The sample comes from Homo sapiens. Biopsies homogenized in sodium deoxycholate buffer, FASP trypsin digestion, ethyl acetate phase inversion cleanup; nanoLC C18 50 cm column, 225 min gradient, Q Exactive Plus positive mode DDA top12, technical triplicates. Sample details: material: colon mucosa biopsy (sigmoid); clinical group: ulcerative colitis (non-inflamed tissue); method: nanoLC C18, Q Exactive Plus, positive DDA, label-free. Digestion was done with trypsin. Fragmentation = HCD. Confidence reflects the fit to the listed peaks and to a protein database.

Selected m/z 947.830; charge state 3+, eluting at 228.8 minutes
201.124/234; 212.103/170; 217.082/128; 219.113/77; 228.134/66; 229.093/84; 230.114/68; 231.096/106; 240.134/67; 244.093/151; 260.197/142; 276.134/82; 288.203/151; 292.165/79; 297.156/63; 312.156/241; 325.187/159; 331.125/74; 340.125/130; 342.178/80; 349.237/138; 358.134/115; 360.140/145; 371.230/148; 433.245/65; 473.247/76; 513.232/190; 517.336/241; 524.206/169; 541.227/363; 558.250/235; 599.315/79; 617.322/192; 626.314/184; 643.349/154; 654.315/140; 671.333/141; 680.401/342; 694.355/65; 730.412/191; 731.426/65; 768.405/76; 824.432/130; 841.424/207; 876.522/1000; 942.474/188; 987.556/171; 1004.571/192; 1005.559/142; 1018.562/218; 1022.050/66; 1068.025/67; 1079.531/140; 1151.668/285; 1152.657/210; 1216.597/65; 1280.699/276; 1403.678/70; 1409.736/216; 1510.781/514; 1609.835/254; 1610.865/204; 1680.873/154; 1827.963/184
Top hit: LSENNIQTIFAVTEEFQPVYKELK picked at isotope +1 (confidence 85%)
Modifications: none; Molecular formula: C130H202N30O41; Calculated monoisotopic mass: 2839.4644 Da; Matched intensity: 69%; Bond coverage: 15 of 23; Protein: Integrin beta-1 (ITGB1, P05556); Residues: 326-349; Taxon: Homo sapiens
Fragment matches: 201.12 b(2) | 212.10 internal-QT-H2O | 217.08 internal-SE | 219.11 internal-FA | 228.13 internal-NI | 229.09 internal-NN | 230.11 internal-QT | 231.10 internal-TE | 244.09 internal-EN | 260.20 y(2) | 276.13 internal-FQ | 292.17 internal-YK | 312.16 b(3)-H2O | 325.19 internal-QPV | 331.13 internal-SEN | 340.13 internal-ENN-H2O | 342.18 internal-NNI | 358.13 internal-ENN | 360.14 internal-TEE | 371.23 y(3)-H2O | 433.25 internal-TIFA | 517.34 y(4) | 541.23 b(5)-NH3 | 558.25 b(5) | 654.32 b(6)-NH3 | 671.33 b(6) | 680.40 y(5) | 730.41 internal-PVYKEL | 876.52 y(7) | 987.56 y(8)-NH3 | 1004.57 y(8) | 1151.67 y(9) | 1280.70 y(10) | 1409.74 y(11) | 1510.78 y(12) | 1609.84 y(13) | 1680.87 y(14) | 1827.96 y(15)